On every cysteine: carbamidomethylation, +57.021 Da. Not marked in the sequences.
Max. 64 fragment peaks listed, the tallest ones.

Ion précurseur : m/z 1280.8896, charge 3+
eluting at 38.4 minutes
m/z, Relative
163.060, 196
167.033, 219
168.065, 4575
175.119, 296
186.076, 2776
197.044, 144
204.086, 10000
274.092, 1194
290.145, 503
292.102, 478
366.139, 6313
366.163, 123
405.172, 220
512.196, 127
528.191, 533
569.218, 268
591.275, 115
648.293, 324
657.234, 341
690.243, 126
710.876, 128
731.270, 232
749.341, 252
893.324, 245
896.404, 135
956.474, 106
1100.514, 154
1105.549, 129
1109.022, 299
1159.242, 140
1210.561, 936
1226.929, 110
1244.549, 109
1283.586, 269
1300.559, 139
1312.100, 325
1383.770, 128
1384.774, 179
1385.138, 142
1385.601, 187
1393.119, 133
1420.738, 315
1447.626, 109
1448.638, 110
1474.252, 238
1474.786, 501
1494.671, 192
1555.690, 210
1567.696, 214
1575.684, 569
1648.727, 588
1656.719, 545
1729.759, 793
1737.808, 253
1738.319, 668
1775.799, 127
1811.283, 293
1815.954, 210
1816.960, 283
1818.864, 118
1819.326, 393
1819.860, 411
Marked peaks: 175.12 is y1+ +R | 290.15 is y2+ +D | 405.17 is y3+ +D | 591.28 is y5+ +SV | 648.29 is y6+ +G | 749.34 is y7+ +T | 896.40 is y8+ +F | 1244.55 is y11+ +FSN | 1555.69 is y14-NH3+ | 956.47 is b11-NH3+ | 168.07 is HexNAc-2H2O oxonium | 186.08 is HexNAc-H2O oxonium | 204.09 is HexNAc oxonium | 366.14 is HexHexNAc oxonium | 528.19 is Hex2HexNAc oxonium | 1109.02 is Y0++ | 1210.56 is Y1++ | 1312.10 is Y2++ | 1393.12 is Y3++
What it could be:
1) SLGSGGSVSQLFSNFTGSVDDR carrying about 1623 Da of N-glycan of unsettled composition, taking the precursor as the M+1 isotope peak 90%
Neutral mass: 3839.647 Da

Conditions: Protease for the digest: trypsin. Frag. method: HCD.